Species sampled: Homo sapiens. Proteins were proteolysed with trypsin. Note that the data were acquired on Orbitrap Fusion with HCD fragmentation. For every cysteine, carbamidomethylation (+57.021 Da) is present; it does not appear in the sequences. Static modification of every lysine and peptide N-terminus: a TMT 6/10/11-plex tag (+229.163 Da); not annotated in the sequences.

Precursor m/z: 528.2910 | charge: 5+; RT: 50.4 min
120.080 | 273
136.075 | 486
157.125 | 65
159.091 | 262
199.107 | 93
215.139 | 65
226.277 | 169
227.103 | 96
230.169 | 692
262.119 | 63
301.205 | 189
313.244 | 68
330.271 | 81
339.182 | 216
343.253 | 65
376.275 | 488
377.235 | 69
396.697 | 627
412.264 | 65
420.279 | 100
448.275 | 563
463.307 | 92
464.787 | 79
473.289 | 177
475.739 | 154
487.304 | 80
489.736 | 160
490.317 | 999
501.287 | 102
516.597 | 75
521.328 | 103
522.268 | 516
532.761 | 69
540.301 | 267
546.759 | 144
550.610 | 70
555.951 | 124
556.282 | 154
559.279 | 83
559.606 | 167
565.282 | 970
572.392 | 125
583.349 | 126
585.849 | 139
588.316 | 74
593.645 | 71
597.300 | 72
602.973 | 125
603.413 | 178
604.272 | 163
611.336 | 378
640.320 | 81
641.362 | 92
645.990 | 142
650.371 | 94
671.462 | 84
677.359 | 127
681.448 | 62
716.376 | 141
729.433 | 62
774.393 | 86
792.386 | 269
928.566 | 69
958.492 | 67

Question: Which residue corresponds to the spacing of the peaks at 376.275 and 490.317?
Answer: Gap: 114.042 | Match: asparagine (N) | Residue mass: 114.043

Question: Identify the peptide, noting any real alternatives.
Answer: FYHDWNDKEIEVLNK
Confidence: 99%
Other candidates: none

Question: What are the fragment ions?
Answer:
imm. F	120.080
imm. Y	136.075
imm. W	159.091
cleaved tag	230.169
b3++	339.182
y1	376.275
b1	377.235
b4++	396.697
y2-NH3	473.289
int(KE)	487.304
b5++	489.736
y2	490.317
b8+++	522.268
b2	540.301
b6++	546.759
b9+++	565.282
b10+++	602.973
b7++	604.272
b11+++	645.990
b3	677.359
int(NDKE)	716.376
int(KEIE)	729.433
b4	792.386

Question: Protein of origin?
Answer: Obg-like ATPase 1 (OLA1, Q9NTK5), residues 202 to 216.